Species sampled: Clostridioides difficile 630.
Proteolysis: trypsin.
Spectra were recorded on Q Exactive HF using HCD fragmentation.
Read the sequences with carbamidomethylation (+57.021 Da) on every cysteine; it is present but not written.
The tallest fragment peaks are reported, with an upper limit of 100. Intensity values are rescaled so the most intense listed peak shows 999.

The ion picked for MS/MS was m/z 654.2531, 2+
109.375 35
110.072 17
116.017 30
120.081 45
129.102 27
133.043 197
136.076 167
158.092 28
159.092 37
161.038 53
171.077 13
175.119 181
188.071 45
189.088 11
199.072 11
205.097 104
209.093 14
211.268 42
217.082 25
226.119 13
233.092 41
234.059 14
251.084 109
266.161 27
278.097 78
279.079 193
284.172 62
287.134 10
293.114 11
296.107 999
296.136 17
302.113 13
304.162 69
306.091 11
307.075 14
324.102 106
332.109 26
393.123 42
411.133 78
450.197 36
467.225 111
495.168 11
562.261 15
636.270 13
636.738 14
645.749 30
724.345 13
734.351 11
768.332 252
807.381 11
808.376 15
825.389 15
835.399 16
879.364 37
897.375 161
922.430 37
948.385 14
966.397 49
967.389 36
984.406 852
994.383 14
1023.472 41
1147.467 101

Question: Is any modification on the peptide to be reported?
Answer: Negative.

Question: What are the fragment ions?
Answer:
ion	m/z
a(2)+	296.107
y(7)+	984.406
y(5)+	768.332
a(1)+	133.043
y(1)+	175.119
Imm-Y	136.076
y(6)+	897.375
y(3)+	467.225
b(2)+	324.102
y(8)+	1147.467
b(3)+	411.133
y(2)+	304.162
y(7)-H2O+	966.397
b(3)-H2O+	393.123
Imm-W	159.092
y(6)-H2O+	879.364
y(7)-NH3+	967.389
y(3)-NH3+	450.197
y(1)-NH3+	158.092
SED internal	332.109
SE internal	217.082
DW internal	302.113
YE internal	293.114
SE-H2O internal	199.072
SE-CO internal	189.088
b(2)-H2O+	306.091
y(2)-NH3+	287.134

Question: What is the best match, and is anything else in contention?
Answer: CYSEDWYER
Match confidence: 99%
Probable co-eluting peptide: NKGYNFTITSTTAYDHK (3+), giving y(2)+ 284.172, y(4)+ 562.261, b(6)+ 724.345, y(6)+ 734.351, b(7)+ 825.389, y(7)+ 835.399, y(8)+ 922.430, y(9)+ 1023.472